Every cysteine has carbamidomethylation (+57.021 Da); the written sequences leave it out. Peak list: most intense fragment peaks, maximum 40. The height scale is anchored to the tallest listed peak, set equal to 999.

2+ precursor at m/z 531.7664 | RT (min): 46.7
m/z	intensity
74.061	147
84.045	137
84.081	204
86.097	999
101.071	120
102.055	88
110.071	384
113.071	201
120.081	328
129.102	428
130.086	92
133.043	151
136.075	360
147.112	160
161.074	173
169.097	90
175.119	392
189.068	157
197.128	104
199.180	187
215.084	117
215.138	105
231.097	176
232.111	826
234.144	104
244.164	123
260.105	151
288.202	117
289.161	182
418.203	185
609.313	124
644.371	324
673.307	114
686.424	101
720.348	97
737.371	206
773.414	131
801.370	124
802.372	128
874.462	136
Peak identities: 175.119 y1 +R | 289.161 y3 +GG | 418.203 y4 +E | 644.371 y6 +II | 773.414 y7 +E | 874.462 y8 +T | 189.068 b2 +GM | 161.074 a2 | 74.061 imm(T) | 84.045 imm(E-H2O) | 86.097 imm(L/I) | 102.055 imm(E)
Interpretation: GMTEIIEGGR
Assignment confidence: 99%
Modified residues: none | Monoisotopic mass: 1061.5175 Da | Precursor error: +0.7 ppm | Explained intensity: 36% | Backbone bonds with an ion: 6 of 9 | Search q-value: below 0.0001

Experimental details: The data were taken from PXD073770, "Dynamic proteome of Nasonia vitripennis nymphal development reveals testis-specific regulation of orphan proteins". The sample is from Nasonia vitripennis. Protease used: trypsin. Spectra from Q Exactive HF.